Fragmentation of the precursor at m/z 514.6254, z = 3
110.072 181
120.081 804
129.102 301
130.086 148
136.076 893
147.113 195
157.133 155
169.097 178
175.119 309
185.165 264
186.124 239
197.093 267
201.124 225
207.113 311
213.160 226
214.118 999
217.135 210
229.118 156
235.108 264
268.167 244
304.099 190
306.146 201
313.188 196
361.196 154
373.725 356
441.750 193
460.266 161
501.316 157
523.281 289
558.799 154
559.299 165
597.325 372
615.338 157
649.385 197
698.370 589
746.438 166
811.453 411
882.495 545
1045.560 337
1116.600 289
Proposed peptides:
- VNVLAYALTHVWR (almost certain, 99%)
Elemental formula: C73H112N20O17; Intensity explained: 69%; Backbone bonds with an ion: 11 of 12; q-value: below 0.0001; Residues the ladder does not order: V1-N2
Assigned peaks:
- 110.072: imm. H
- 136.076: imm. Y
- 175.119: y1
- 185.165: int VL-28
- 186.124: a2
- 197.093: b2-17
- 207.113: int AY-28
- 213.160: int VL
- 214.118: b2
- 235.108: int AY
- 306.146: int AYA
- 313.188: b3
- 361.196: y2
- 441.750: y7^2
- 460.266: y3
- 523.281: y8^2
- 558.799: y9^2
- 559.299: y9^2 M+1
- 597.325: y4
- 615.338: y10^2
- 698.370: y5
- 811.453: y6
- 882.495: y7
- 1045.560: y8
- 1116.600: y9

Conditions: Taxonomy: Maribacter sp. MAR_2009_72. Sample details: strain: MAR_2009_72 (DSM 29384); material: cells; medium: HaHa_100V with 0.3 g/L casamino acids; treatment: galactose; dose: 2 g/L; time: harvest at OD600 0.25. Proteolysis was carried out with trypsin. Fragmentation by HCD; spectra measured on Q Exactive HF.